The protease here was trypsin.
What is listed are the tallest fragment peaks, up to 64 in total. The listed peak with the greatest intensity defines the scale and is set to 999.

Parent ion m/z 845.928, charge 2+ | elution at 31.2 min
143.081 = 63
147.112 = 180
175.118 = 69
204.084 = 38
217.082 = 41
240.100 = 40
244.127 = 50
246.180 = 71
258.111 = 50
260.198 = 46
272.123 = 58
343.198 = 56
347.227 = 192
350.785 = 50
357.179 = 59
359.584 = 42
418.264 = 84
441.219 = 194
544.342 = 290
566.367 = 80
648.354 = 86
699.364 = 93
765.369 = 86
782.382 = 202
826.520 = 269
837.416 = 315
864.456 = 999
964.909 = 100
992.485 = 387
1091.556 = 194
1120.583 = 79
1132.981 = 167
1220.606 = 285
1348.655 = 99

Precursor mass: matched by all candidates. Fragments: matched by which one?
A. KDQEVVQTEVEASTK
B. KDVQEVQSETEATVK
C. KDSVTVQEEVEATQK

B fits best.

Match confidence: almost certain
Assignments: 147.11 y_1; 217.08 SE internal; 244.13 b_2; 246.18 y_2; 343.20 b_3; 347.23 y_3; 418.26 y_4; 648.35 y_6; 699.36 b_6; 837.42 precursor-NH3^2; 992.49 y_9; 1091.56 y_10; 1220.61 y_11; 1348.66 y_12